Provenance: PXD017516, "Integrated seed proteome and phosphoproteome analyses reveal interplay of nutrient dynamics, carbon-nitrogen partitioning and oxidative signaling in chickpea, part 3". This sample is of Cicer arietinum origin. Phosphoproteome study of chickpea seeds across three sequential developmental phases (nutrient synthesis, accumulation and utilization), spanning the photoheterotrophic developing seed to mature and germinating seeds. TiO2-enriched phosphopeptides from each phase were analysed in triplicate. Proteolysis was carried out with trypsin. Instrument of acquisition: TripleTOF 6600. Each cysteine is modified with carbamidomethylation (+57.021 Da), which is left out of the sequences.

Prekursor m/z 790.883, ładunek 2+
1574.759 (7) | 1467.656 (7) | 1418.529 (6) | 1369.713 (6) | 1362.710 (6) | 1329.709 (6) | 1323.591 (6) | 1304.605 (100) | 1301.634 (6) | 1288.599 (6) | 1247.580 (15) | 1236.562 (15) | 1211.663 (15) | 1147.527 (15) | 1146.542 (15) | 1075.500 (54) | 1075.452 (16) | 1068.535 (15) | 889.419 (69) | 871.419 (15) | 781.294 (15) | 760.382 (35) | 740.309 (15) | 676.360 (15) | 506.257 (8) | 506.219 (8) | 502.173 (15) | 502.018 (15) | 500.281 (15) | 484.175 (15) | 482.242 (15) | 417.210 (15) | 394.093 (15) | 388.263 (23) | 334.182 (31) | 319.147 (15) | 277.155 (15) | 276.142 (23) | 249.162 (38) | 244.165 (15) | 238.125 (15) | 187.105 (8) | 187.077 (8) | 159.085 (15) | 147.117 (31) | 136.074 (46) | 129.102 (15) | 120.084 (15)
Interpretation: IYGTAWENEEQLK (confidence 99%)
Molecular formula: C71H105N17O24
Theoretical neutral mass: 1579.7518 Da
Explained intensity: 56%
Bonds covered: 8 of 12
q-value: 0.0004
Source protein: threonine--tRNA ligase (LOC101499279, A0A1S2YB21)
Protein positions: 227-239
Protein's organism: Cicer arietinum
Order taken from the database: N8-E10, Q11-K13
Peak assignments: 129.102 y1-H2O | 136.074 immonium Y | 249.162 a2 | 277.155 b2 | 334.182 b3 | 388.263 y3 | 417.210 b4-H2O | 502.173 internal-ENEE | 506.257 b5 | 760.382 y6 | 871.419 y7-H2O | 889.419 y7 | 1075.500 y8 | 1146.542 y9 | 1247.580 y10 | 1304.605 y11 | 1467.656 y12